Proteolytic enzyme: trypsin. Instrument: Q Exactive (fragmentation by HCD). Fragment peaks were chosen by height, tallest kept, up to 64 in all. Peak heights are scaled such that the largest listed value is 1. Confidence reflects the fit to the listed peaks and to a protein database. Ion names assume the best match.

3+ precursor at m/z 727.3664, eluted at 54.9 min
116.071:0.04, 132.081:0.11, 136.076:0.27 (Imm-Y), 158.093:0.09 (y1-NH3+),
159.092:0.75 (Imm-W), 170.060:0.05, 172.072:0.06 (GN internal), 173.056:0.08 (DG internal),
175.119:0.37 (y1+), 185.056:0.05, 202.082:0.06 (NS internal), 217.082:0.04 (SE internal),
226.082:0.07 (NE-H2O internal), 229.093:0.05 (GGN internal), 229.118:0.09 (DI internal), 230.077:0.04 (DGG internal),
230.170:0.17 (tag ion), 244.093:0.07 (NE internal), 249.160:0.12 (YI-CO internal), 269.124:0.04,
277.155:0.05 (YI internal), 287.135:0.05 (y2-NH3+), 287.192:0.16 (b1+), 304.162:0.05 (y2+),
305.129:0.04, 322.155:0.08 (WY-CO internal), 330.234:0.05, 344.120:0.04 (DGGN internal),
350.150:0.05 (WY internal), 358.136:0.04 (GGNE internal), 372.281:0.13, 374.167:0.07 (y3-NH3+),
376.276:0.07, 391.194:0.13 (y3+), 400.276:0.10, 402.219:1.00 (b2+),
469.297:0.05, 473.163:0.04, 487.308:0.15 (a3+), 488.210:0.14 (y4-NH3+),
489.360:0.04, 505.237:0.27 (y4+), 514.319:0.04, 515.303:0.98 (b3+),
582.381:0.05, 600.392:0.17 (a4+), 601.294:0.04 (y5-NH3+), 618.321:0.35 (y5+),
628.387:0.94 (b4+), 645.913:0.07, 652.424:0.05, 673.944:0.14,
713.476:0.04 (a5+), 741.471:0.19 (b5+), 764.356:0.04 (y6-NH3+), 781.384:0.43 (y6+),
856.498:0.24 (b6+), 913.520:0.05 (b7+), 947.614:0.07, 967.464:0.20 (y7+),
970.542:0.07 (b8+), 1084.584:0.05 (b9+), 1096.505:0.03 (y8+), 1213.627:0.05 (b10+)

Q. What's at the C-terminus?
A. R, that is, arginine.

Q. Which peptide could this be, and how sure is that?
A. [+229.1629]-GDIIIDGGNEWYINSER - 99%

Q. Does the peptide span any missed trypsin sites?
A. Missed sites: 0.

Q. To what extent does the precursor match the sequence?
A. From the calculated m/z, 727.3656, an error of +1.2 ppm follows.

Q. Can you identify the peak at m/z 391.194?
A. The peak at m/z 391.194 comes from y3+, that is, the last 3 residues (SER), charge 1+.

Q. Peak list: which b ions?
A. b1, b2, b3, b4, b5, b6, b7, b8, b9 and b10.